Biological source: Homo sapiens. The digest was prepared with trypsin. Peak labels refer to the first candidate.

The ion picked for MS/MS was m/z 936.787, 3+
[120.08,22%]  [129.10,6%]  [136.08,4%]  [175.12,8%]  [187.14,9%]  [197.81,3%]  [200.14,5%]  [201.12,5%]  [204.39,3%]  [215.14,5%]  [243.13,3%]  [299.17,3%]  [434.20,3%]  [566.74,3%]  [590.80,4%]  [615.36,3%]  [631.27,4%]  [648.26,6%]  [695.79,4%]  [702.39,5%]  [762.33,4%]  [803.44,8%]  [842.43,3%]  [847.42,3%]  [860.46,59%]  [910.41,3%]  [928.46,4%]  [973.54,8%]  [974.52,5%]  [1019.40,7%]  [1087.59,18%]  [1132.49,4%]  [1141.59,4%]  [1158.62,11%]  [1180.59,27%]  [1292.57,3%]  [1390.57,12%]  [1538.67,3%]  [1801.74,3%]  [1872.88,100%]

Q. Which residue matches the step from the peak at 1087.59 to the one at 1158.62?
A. A gap of 71.03 fits alanine (A), residue mass 71.04.

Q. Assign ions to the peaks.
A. {"175.12": "y1 +R", "615.36": "y5", "702.39": "y6 +S", "803.44": "y7 +T", "860.46": "y8 +G", "973.54": "y9 +I", "1087.59": "y10 +N", "1158.62": "y11 +A", "648.26": "b6", "1019.40": "b9 +NEQ", "1132.49": "b10 +L", "1390.57": "b12 +EE", "1141.59": "y11-NH3", "215.14": "internal-LE-CO", "243.13": "internal-LE", "299.17": "internal-LAN", "120.08": "Imm-F"}

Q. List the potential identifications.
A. M[Oxidation]GSENLNEQLEEFLANIGTSVQNVR
Estimated probability: 99%

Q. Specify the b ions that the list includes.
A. b6, b9, b10 and b12.